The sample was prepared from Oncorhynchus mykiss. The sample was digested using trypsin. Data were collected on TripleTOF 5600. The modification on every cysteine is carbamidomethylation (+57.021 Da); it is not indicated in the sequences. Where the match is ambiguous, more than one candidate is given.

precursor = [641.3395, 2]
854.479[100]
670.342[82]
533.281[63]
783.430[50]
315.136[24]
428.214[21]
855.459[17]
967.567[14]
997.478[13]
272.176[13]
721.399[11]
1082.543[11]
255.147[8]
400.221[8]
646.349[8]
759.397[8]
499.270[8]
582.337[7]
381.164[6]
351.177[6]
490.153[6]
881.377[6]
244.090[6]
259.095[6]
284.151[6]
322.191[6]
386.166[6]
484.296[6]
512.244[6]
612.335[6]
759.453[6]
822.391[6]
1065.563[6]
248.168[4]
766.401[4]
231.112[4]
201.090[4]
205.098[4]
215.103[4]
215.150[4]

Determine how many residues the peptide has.
It has 12 residues.

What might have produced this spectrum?
AGADIALHFNPR
Probability: 0.99

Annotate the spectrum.
272.176 y_2
533.281 y_4
670.342 y_5
783.430 y_6
854.479 y_7
315.136 b_4
428.214 b_5
612.335 b_7
255.147 y_2-NH3
766.401 y_6-NH3
1065.563 y_9-NH3
400.221 a_5
322.191 int. ALH

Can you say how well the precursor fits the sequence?
The calculated m/z is 641.3386, so the error is +1.5 ppm.

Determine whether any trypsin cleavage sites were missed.
None.

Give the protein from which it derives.
Galectin (LOC110504055, A0A8C7U4V3), residues 131 to 142 (other genes whose proteins hold it: 5).